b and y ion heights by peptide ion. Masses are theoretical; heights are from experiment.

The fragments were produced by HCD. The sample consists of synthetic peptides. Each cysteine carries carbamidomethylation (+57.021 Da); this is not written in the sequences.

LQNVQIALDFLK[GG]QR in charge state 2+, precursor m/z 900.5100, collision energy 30
175.1190 90 y1
242.1499 430 b2
303.1775 150 y2
356.1928 470 b3
455.2613 270 b4
545.3154 140 y3
583.3198 120 b5
658.3995 110 y4
696.4039 90 b6
767.4410 40 b7
805.4679 280 y5
843.9680 40 y13(2+)
920.4948 360 y6
1033.5789 360 y7
1104.6160 999 y8
1217.7001 450 y9
1345.7587 509 y10
1444.8270 110 y11
1558.8700 170 y12

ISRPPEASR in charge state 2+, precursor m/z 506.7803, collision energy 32
175.1190 270 y1
201.1234 60 b2
328.6718 250 y6(2+)
333.1881 290 y3
357.2245 539 b3
406.7223 50 y7(2+)
450.2383 50 y8(2+)
559.2834 90 y5
656.3362 999 y6
680.3726 210 b6
751.4097 90 b7
838.4418 80 b8

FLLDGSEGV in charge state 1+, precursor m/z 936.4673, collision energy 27
118.0863 20 y1
175.1077 20 y2
261.1598 789 b2
304.1503 180 y3
374.2438 210 b3
391.1823 100 y4
448.2038 250 y5
489.2708 569 b4
546.2922 260 b5
563.2308 639 y6
633.3243 390 b6
676.3148 999 y7
762.3668 589 b7
789.3989 70 y8
819.3883 290 b8

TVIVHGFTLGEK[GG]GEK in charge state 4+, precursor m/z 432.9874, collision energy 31
147.1128 290 y1
201.1234 490 b2
276.1554 40 y2
288.1610 30 y4(2+)
333.1768 470 y3
352.6823 200 y5(2+)
377.7159 40 b7(2+)
381.1931 150 y6(2+)
428.2398 40 b8(2+)
437.7351 40 y7(2+)
439.5580 60 y11(3+)
485.2648 40 b13(3+)
510.2755 60 y13(3+)
575.3148 420 y4
590.3038 40 y10(2+)
607.3562 30 b6
658.8333 300 y11(2+)
704.3574 639 y5
708.3675 160 y12(2+)
754.4246 180 b7
761.3788 999 y6
855.4723 80 b8
874.4629 120 y7
1122.5790 60 y9
1179.6005 60 y10

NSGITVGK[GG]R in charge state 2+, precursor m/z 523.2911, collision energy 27
175.1190 40 y1
202.0822 330 b2
259.1037 350 b3
337.7008 30 y5(2+)
372.1878 180 b4
417.2568 30 y2
422.7536 70 y7(2+)
466.2696 110 y8(2+)
473.2354 60 b5
474.2783 350 y3
573.3467 230 y4
674.3944 999 y5
787.4785 120 y6
844.4999 330 y7
871.4632 20 b8
931.5320 20 y8

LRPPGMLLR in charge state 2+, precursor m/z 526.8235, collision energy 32
175.1190 290 y1
270.1924 470 b2
288.2030 10 y2
343.7045 40 y6(2+)
383.2256 20 b7(2+)
392.2309 400 y7(2+)
470.2815 50 y8(2+)
521.3195 20 b5
589.3490 40 y5
652.3599 70 b6
686.4018 80 y6
765.4440 140 b7
783.4545 999 y7
878.5281 100 b8

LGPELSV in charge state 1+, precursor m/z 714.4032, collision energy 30
118.0863 40 y1
171.1128 10 b2
205.1183 30 y2
268.1656 60 b3
318.2024 40 y3
397.2082 849 b4
510.2922 999 b5
544.2977 789 y5
597.3243 360 b6
601.3192 150 y6

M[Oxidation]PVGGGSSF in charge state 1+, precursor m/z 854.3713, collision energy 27
166.0863 30 y1
245.0954 519 b2
253.1183 120 y2
340.1503 60 y3
344.1638 999 b3
401.1853 300 b4
454.1932 70 y5
458.2068 240 b5
511.2147 609 y6
515.2283 220 b6
602.2603 300 b7
610.2831 300 y7
689.2923 210 b8
707.3359 450 y8

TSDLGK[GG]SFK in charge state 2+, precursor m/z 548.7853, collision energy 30
147.1128 160 y1
189.0870 390 b2
294.1812 80 y2
304.1139 539 b3
381.2133 210 y3
397.2320 60 y6(2+)
417.1980 40 b4
454.7455 70 y7(2+)
498.2614 150 y8(2+)
623.3511 140 y4
680.3726 999 y5
716.3574 40 b6
793.4567 450 y6
908.4836 819 y7
995.5156 220 y8

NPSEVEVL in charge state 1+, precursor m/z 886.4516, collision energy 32
212.1030 509 b2
231.1703 70 y2
299.1350 150 b3
428.1776 999 b4
527.2460 490 b5
656.2886 589 b6
755.3570 110 b7

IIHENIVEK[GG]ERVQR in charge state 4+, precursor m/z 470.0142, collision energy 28
175.1190 20 y1
279.6772 10 y4(2+)
304.1635 20 b5(2+)
344.1985 20 y5(2+)
360.7056 10 b6(2+)
364.2343 30 b3
386.5510 30 y8(3+)
465.2674 110 y6(2+)
493.2769 30 b4
529.7887 999 y7(2+)
550.9605 240 y12(3+)
579.3229 629 y8(2+)
588.6552 170 y13(3+)
607.3198 290 b5
635.8649 30 y9(2+)
692.8864 30 y10(2+)
720.4039 250 b6
757.4077 70 y11(2+)

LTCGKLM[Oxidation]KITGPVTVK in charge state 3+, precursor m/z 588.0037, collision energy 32
147.1128 347 y1
215.1390 536 b2
246.1812 126 y2
337.1887 42 b6(2+)
347.2289 200 y3
375.1697 32 b3
471.8028 32 y9(2+)
474.7539 168 b8(2+)
531.2960 126 b9(2+)
543.3501 95 y5
545.3204 53 y10(2+)
560.2861 105 b5
600.3715 368 y6
601.8625 74 y11(2+)
665.9100 42 y12(2+)
673.3702 42 b6
694.4207 358 y13(2+)
701.4192 946 y7
708.3911 53 b13(2+)
774.4360 999 y14(2+)
814.5033 263 y8
820.4056 63 b7
824.9598 662 y15(2+)
942.5983 126 y9
948.5005 179 b8
1089.6337 42 y10
1202.7177 53 y11

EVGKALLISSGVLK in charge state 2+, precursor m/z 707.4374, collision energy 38
147.1128 716 y1
229.1183 209 b2
260.1969 999 y2
286.1397 60 b3
356.2236 134 b7(2+)
359.2653 164 y3
414.2347 104 b4
485.2718 313 b5
503.3188 447 y5
564.8712 45 y11(2+)
590.3508 969 y6
593.3819 45 y12(2+)
598.3559 194 b6
634.3846 30 b13(2+)
703.4349 716 y7
711.4399 164 b7
816.5189 656 y8
824.5240 75 b8
911.5560 30 b9
929.6030 507 y9
1000.6401 611 y10
1055.6095 75 b11
1128.7351 30 y11
1154.6780 30 b12
1185.7566 179 y12

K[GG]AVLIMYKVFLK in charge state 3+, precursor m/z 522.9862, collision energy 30
147.1128 629 y1
260.1969 200 y2
314.1823 200 b2
317.7180 110 y5(2+)
399.2496 270 y6(2+)
407.2653 240 y3
413.2507 440 b3
464.7699 370 y7(2+)
506.3337 539 y4
521.3119 340 y8(2+)
526.3348 769 b4
577.8539 450 y9(2+)
580.8466 80 b9(2+)
627.3881 869 y10(2+)
634.4286 519 y5
639.4188 699 b5
654.3809 70 b10(2+)
662.9067 769 y11(2+)
770.4593 280 b6
797.4920 999 y6
928.5325 929 y7
933.5226 110 b7
1041.6166 330 y8
1154.7006 90 y9
1324.8062 40 y11